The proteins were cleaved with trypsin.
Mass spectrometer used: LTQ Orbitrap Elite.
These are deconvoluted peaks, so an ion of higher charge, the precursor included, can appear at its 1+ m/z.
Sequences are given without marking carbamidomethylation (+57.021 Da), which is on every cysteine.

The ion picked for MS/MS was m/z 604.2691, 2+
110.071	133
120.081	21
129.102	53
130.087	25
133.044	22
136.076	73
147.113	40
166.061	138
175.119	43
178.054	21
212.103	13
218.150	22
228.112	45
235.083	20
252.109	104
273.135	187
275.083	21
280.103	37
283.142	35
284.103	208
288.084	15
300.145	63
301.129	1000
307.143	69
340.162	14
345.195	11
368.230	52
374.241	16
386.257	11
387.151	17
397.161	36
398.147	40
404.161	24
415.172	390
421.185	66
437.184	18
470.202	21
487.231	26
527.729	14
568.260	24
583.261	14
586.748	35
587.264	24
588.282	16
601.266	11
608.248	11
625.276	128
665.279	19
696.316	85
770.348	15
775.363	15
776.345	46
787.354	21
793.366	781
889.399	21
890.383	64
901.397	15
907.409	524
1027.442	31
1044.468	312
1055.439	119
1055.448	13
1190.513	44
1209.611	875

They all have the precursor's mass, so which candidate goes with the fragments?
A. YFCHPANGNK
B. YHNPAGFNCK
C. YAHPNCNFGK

YHNPAGFNCK, listed as B. Tally of matched b and y ions: 2 for A, 14 for B and 4 for C.

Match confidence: near certain
Identified fragments: Imm-H 110.07, Imm-F 120.08, y1-H2O 129.10, y1-NH3 130.09, Imm-C(cam) 133.04, Imm-Y 136.08, y1 147.11, int. NP 212.10, int. HN 252.11, a2 273.14, int. NC 275.08, int. NPA 283.14, b2 301.13, y2 307.14, int. NPAG 340.16, b3-H2O 397.16, b3-NH3 398.15, y3-NH3 404.16, b3 415.17, y3 421.19, int. PAGFN 487.23, y4 568.26, b5 583.26, y5-NH3 608.25, y5 625.28, y6 696.32, y7-NH3 776.35, b7 787.35, y7 793.37, y8-NH3 890.38, b8 901.40, y8 907.41, y9-NH3 1027.44, y9 1044.47